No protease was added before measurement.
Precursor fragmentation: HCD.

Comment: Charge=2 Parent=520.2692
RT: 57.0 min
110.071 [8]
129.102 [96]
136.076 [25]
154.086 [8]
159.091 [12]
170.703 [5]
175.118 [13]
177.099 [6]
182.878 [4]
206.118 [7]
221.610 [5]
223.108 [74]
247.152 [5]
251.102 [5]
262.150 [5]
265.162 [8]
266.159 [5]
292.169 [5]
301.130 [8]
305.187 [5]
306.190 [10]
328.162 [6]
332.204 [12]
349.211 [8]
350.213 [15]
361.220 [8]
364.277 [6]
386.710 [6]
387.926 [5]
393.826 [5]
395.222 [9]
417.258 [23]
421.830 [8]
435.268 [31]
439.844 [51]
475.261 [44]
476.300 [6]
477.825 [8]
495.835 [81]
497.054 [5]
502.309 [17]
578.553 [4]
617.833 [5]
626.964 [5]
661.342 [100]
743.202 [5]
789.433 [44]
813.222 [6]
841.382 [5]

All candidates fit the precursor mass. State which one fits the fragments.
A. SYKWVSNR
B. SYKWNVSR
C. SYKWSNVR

Option: B; peptide: SYKWNVSR. How many b and y ions does each candidate match? 6 for A, 8 for B and 6 for C.

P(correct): 99%
Identified fragments:
136.076: Imm-Y
159.091: Imm-W
175.118: y1
223.108: a2
251.102: b2
262.150: y2
301.130: internal WN
361.220: y3
386.710: y6-NH3^2+
395.222: y6^2+
475.261: y4
661.342: y5
789.433: y6